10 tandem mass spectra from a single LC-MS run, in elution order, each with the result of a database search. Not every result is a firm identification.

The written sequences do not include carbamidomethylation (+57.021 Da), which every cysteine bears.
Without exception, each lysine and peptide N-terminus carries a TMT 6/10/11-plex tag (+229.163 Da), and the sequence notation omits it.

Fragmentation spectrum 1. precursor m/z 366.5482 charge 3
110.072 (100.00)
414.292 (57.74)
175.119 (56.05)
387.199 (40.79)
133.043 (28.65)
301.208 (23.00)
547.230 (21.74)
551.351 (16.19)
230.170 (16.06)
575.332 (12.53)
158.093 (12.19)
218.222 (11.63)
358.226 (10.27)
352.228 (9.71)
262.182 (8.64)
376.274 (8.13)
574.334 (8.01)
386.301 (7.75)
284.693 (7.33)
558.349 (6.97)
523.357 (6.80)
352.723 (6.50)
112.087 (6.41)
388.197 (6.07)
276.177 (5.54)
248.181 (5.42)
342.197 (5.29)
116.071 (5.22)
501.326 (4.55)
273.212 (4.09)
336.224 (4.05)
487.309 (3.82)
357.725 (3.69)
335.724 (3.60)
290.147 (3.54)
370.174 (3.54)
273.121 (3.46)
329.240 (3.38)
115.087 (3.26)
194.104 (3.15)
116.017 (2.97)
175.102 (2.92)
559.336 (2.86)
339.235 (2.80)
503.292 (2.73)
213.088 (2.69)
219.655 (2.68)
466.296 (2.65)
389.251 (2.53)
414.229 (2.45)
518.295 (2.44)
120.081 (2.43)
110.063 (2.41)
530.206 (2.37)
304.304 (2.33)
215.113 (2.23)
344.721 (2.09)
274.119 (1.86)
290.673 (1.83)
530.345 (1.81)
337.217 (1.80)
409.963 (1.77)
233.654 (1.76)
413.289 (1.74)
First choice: no peptide assigned
Precursor neutral mass: 1096.623 Da

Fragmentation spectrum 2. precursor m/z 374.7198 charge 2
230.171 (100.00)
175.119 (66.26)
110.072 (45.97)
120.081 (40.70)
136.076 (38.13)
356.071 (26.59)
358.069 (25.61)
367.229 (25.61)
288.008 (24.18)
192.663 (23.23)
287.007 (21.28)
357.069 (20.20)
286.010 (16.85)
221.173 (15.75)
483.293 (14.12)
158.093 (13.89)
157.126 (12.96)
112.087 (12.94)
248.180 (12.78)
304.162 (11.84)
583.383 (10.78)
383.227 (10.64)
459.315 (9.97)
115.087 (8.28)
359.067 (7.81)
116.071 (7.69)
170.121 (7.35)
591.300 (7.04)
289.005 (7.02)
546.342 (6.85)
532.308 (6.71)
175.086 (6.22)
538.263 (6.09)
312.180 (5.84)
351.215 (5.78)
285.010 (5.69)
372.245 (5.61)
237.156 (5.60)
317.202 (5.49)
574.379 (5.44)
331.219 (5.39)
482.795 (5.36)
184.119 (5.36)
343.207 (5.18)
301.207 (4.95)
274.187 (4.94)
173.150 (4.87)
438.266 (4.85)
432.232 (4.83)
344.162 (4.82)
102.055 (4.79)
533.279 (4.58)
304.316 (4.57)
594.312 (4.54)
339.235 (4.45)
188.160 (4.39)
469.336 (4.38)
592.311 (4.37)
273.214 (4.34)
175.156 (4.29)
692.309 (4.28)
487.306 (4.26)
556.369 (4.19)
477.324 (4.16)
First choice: none found
Precursor neutral mass: 747.425 Da

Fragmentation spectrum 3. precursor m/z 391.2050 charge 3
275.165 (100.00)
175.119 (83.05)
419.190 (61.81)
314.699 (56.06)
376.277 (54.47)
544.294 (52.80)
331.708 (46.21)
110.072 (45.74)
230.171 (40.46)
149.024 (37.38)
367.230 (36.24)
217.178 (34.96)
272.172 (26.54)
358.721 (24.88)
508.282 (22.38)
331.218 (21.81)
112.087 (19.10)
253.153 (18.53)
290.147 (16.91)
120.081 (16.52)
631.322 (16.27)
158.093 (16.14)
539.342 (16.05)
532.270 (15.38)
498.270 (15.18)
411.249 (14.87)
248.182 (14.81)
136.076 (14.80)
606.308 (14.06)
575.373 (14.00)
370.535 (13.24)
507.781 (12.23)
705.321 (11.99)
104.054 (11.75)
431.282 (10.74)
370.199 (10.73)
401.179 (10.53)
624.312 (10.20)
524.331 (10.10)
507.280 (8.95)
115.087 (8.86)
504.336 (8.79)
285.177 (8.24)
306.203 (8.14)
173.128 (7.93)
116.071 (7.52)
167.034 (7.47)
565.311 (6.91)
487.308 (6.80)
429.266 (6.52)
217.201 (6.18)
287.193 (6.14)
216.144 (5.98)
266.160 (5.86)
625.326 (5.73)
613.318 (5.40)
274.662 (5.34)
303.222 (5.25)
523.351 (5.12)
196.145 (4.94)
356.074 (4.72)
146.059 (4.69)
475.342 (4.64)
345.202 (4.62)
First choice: no peptide assigned
Precursor neutral mass: 1170.593 Da

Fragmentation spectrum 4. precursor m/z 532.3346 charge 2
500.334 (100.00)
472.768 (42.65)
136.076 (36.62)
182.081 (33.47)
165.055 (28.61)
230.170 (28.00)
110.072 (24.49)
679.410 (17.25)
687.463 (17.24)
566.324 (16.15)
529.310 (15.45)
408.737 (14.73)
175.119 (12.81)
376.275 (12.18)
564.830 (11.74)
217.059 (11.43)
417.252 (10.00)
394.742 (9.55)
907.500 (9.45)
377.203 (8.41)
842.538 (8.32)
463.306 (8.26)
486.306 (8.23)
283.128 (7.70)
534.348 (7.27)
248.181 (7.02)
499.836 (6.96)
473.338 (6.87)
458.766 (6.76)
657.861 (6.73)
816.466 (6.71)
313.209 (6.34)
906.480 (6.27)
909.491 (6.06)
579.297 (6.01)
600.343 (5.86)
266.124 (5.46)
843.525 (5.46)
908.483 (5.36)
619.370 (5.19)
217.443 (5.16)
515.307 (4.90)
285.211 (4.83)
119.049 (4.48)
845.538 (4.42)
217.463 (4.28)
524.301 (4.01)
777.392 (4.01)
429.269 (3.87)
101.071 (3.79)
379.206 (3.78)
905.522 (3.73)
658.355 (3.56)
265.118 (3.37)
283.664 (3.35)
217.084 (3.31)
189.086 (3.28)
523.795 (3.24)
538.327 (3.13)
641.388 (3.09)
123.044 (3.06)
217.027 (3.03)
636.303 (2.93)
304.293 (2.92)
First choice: no peptide assigned
Precursor neutral mass: 1062.655 Da

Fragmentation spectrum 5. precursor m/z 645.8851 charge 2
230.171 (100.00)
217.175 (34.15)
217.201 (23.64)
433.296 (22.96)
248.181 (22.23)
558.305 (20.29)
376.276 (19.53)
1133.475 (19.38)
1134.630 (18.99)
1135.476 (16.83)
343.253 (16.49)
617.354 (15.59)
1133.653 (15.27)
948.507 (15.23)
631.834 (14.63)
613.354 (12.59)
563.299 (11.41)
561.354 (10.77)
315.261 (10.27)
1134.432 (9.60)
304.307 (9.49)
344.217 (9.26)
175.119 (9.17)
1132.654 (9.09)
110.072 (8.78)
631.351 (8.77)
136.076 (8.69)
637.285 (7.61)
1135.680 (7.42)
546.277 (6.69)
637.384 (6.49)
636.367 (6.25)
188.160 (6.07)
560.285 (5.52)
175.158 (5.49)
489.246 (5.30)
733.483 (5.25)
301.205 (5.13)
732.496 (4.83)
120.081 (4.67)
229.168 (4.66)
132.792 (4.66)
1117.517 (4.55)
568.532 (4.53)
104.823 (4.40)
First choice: ICQVQGK, probability 65%
Precursor neutral mass: 1289.756 Da
What each peak is:
intact tag 230.17
a1 315.26
b1 343.25
y1 376.28
y2 433.30
y3 561.35
b3 631.35
y6 948.51

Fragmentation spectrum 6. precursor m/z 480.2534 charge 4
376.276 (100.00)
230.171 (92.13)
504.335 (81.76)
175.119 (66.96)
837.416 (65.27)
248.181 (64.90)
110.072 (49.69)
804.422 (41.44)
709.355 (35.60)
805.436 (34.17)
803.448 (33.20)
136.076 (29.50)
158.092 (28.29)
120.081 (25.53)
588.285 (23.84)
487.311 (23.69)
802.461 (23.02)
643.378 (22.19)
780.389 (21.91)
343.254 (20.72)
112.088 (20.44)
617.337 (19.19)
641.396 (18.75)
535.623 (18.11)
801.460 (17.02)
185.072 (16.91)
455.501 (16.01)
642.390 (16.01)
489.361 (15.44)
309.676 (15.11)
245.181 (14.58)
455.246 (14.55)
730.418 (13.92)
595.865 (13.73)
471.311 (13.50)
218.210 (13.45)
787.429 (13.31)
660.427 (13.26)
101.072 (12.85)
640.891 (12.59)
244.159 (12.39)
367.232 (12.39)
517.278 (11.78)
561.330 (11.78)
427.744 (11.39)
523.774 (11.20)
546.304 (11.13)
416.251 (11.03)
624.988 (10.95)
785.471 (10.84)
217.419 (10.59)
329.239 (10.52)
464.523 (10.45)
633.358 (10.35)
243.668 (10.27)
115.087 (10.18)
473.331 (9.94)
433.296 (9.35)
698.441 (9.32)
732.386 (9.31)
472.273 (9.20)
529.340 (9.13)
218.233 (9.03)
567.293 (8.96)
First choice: unidentified
Precursor neutral mass: 1916.984 Da

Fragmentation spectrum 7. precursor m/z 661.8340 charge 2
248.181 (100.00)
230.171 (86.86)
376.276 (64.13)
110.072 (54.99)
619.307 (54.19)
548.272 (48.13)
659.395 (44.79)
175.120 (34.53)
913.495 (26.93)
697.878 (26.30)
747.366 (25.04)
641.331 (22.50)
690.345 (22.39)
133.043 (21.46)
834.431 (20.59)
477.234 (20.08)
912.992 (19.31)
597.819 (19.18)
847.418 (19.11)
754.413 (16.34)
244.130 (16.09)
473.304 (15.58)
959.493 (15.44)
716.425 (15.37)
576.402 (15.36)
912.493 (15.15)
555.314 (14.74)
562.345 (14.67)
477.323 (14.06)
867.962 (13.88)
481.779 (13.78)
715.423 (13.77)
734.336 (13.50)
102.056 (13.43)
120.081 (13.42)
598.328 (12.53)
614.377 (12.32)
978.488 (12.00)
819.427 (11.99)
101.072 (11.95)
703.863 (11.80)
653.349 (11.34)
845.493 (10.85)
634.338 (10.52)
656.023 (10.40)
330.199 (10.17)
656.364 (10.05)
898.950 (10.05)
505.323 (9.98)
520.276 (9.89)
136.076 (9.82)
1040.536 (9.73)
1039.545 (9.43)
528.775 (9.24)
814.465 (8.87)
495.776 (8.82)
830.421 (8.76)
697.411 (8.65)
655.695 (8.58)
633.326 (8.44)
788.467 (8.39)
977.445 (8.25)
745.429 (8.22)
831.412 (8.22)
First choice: not identified
Precursor neutral mass: 1321.653 Da

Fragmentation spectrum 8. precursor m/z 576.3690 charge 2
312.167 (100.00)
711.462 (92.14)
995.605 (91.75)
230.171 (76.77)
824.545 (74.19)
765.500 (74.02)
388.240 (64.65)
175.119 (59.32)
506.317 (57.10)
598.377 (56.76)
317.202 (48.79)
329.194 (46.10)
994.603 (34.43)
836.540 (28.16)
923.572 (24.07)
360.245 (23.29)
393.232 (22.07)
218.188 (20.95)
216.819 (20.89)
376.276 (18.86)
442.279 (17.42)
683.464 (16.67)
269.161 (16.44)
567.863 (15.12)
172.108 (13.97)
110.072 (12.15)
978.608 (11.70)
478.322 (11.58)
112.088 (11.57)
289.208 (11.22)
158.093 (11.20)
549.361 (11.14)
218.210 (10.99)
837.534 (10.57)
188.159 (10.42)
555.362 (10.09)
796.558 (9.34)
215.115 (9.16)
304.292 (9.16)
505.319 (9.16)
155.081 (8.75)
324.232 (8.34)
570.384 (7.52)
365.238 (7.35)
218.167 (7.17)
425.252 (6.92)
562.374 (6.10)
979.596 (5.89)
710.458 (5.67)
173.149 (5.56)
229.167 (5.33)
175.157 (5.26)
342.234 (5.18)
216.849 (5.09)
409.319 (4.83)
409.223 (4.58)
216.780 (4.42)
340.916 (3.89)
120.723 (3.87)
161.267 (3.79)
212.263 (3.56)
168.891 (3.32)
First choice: no reliable match
Precursor neutral mass: 1150.723 Da
Several fragments fit a peptide of similar m/z: SAPLLLPGR (2+, m/z 576.87): y1 175.12, y3 329.19, b2 388.24, y4 442.28, y5 555.36, b4 598.38, b5 711.46, y7 765.50, b6 824.55, y8 836.54

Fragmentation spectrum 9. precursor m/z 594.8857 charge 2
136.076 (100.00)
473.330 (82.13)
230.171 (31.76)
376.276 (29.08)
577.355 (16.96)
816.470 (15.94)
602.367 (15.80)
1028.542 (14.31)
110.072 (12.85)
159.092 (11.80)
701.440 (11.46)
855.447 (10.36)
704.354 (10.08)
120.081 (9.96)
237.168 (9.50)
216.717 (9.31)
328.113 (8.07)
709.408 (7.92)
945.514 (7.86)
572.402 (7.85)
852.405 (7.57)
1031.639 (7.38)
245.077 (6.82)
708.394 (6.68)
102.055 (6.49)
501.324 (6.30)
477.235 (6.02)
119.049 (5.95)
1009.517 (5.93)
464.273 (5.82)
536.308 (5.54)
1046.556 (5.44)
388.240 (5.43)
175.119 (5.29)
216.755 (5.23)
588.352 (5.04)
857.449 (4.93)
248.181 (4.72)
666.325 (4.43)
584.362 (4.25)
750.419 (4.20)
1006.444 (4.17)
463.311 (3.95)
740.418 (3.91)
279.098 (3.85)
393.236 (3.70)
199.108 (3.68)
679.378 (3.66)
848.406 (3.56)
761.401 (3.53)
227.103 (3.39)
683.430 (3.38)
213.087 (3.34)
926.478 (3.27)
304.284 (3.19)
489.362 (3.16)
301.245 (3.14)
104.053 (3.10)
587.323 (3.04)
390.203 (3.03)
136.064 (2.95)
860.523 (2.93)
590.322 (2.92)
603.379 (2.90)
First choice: no reliable match
Precursor neutral mass: 1187.757 Da

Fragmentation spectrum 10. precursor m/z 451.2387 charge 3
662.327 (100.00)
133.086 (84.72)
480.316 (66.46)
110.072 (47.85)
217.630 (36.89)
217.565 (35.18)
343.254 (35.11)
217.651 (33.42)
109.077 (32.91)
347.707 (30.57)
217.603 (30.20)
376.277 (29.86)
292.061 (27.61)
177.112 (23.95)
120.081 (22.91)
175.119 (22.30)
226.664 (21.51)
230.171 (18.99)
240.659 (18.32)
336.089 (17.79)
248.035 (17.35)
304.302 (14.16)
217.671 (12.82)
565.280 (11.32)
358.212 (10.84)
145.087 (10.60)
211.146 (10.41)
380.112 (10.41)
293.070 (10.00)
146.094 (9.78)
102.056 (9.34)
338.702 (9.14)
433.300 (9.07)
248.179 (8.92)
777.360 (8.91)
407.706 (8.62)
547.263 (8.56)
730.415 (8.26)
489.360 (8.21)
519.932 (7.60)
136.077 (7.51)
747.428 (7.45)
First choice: unassigned
Precursor neutral mass: 1350.694 Da

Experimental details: Species sampled: Rattus norvegicus. Sample details: material: adenohypophysis; multiplexed conditions: negative control and GnRH (gonadorelin) treated. The protease here was trypsin. Measured on Q Exactive HF (HCD).